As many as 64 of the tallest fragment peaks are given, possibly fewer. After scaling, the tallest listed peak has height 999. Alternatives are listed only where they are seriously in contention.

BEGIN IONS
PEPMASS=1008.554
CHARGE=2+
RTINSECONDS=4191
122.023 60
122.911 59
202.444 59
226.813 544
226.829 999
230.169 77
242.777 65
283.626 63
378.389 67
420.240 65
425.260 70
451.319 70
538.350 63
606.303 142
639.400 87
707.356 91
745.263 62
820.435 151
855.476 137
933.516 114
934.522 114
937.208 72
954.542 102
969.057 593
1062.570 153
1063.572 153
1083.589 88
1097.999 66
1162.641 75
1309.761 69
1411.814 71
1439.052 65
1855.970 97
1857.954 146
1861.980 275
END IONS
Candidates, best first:
1) [TMTpro]-DADTLLEVSETSK[TMTpro] - 99%
Modifications: a TMTpro tag on the N-terminus and a TMTpro tag on K13; Molecular formula: C74[13C]14H148N16[15N]4O32; Monoisotopic mass: 2015.0920 Da; Cleavages seen: 10 of 12; Order taken from the database: A2-D3, S9-E10
Peak identities:
- 420.240: b1
- 451.319: y1
- 538.350: y2
- 606.303: b3
- 639.400: y3
- 707.356: b4
- 820.435: b5
- 855.476: y5
- 933.516: b6
- 934.522: b6+i
- 954.542: y6
- 1062.570: b7
- 1063.572: b7+i
- 1083.589: y7
- 1309.761: y9

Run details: Cleaved with trypsin. Run on Orbitrap Fusion Lumos.